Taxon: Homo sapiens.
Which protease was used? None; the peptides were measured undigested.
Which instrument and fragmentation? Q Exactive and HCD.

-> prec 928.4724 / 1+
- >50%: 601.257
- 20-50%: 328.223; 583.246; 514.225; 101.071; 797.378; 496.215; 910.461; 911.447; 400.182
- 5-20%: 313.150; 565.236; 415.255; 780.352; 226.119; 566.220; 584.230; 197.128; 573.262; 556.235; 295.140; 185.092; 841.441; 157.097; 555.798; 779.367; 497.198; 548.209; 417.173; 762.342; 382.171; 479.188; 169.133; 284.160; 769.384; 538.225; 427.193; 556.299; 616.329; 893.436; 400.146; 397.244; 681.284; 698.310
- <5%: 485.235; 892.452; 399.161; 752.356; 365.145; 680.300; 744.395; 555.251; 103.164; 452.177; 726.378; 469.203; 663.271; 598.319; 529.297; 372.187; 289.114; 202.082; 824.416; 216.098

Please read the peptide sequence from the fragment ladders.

The precursor at m/z 928.4724 with charge 1+ has a neutral mass of 927.465 Da.

For the y series, read from the C-terminus and start from water plus a proton (19.018):
y ion 328.223: +309.205 = an unresolved gap
y ion 415.255: +87.032 = S
y ion 529.297: +114.042 = N
y ion 616.329: +87.032 = S
y ion 744.395: +128.066 = Q
y ion 841.441: +97.046 = P
Subtracting the last y ion from MH+: 87.03 = S

The b ladder begins at 1.007 (a proton) and is read from the N-terminus:
b2 185.092: +184.085 = possibly P + S (order not shown)
b3 313.150: +128.058 = Q
b4 400.182: +87.032 = S
b5 514.225: +114.043 = N
b6 601.257: +87.032 = S
b7 698.310: +97.053 = P
b8 797.378: +99.068 = V
The whole peptide (MH+ - H2O) lies 113.08 above the last b ion, matching L/I

Peptide match SPQSNSPVL; calc. mass 927.466 Da. The masses do not tell L from I, so that choice is not read from the ladders.

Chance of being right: 99%
Interpreted peaks: 601.26 (b6); 328.22 (y3); 583.25 (b6-18); 514.23 (b5); 101.07 (imm(Q)); 797.38 (b8); 496.22 (b5-18); 910.46 (parent-18); 911.45 (parent-17); 400.18 (b4); 313.15 (b3); 415.26 (y4); 780.35 (b8-17); 226.12 (int PQ); 584.23 (b6-17); 197.13 (int PV); 573.26 (a6); 185.09 (b2); 841.44 (y8); 157.10 (a2); 779.37 (b8-18); 497.20 (b5-17); 417.17 (int QSNS); 382.17 (b4-18); 169.13 (int PV-28); 284.16 (int SPV); 769.38 (a8); 427.19 (int PQSN); 616.33 (y6); 397.24 (y4-18); 681.28 (b7-17); 698.31 (b7); 680.30 (b7-18); 744.40 (y7); 726.38 (y7-18); 598.32 (y6-18); 529.30 (y5); 372.19 (a4); 289.11 (int SNS); 202.08 (int SN); 824.42 (y8-17); 216.10 (int QS)